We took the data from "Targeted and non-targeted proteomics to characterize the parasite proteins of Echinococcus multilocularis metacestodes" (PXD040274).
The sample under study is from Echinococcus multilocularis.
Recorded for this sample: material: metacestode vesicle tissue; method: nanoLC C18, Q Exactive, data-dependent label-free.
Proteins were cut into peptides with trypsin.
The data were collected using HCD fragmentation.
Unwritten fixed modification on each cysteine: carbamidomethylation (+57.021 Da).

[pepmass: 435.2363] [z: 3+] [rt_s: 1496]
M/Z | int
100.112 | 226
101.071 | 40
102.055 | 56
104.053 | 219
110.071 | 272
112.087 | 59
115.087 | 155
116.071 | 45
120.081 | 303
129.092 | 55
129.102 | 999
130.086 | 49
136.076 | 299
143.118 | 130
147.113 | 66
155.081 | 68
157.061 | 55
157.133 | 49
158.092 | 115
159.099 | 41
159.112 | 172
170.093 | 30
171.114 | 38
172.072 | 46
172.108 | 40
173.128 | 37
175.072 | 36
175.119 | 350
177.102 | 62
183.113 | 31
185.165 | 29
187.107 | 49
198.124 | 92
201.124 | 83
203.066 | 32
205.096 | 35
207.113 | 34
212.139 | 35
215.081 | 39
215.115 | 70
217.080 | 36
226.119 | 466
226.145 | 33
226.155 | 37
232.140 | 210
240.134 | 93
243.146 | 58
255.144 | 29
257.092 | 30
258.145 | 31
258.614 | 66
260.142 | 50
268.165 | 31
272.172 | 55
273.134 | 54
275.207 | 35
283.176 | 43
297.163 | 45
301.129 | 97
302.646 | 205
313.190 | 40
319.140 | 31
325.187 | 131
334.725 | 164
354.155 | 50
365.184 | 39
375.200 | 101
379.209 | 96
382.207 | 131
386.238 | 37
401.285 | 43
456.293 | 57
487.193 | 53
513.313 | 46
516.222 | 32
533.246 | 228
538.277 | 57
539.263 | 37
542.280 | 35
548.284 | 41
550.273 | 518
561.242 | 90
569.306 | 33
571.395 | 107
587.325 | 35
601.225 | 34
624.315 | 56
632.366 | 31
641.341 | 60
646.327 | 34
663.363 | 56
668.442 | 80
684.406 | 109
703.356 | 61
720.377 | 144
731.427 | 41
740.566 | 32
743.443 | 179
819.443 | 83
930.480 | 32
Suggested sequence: MKPQVGINGFGR, probability 98%
Molecular formula: C57H94N18O15S
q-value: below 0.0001
Stretches of unproven order: M1-K2, P3-Q4, N8-G9
What each peak is:
101.071: Imm-Q
104.053: Imm-M
112.087: Imm-R-NH3
120.081: Imm-F
158.092: y1-NH3
175.119: y1
215.115: y2-NH3
232.140: y2
260.142: b2
319.140: int. NGF
325.187: int. PQV
379.209: y3
382.207: int. PQVG
533.246: y5-NH3
550.273: y5
624.315: b6-NH3
641.341: b6
646.327: y6-NH3
663.363: y6
703.356: y7-NH3
720.377: y7
819.443: y8
930.480: y9-NH3